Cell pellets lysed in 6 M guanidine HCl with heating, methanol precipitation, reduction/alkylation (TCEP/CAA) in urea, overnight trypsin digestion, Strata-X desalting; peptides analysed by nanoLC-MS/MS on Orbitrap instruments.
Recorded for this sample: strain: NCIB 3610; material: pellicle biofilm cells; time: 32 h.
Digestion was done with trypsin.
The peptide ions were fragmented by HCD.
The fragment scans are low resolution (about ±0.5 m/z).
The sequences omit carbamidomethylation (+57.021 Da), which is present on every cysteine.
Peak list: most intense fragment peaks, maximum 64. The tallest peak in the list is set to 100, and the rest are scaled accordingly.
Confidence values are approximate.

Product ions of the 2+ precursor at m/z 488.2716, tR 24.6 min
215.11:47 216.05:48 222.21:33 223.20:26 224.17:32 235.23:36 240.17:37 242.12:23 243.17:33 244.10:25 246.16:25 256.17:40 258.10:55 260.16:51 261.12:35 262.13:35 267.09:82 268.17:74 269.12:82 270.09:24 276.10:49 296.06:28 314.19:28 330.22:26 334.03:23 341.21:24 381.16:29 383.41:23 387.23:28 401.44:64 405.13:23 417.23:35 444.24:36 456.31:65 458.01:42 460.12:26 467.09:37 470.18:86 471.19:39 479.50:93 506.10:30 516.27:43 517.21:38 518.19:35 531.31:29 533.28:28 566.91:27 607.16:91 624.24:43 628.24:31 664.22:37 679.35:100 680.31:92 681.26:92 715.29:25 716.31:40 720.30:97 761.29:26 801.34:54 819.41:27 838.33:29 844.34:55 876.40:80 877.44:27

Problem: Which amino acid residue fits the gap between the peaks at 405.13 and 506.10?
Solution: A difference of 100.97 is observed; it matches threonine (T), residue mass 101.05.

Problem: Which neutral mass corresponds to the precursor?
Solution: Evaluating 2 × (m/z − 1.00728) gives 974.529 Da.

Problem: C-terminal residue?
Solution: K, that is, lysine.

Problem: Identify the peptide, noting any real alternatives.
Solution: VGVLTTEEK, probability 0.99

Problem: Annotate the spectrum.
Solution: {"b3": 256.17, "y2": 276.10, "a4": 341.21, "y3": 405.13, "b5": 470.18, "precursor-H2O++": 479.50, "y4": 506.10, "y5": 607.16, "y6": 720.30, "y7": 819.41, "y8": 876.40, "y8 M+1": 877.44}

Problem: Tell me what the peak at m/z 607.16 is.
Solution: The ion y5 gives the peak at m/z 607.16; it corresponds to the last 5 residues (TTEEK), charge 1+.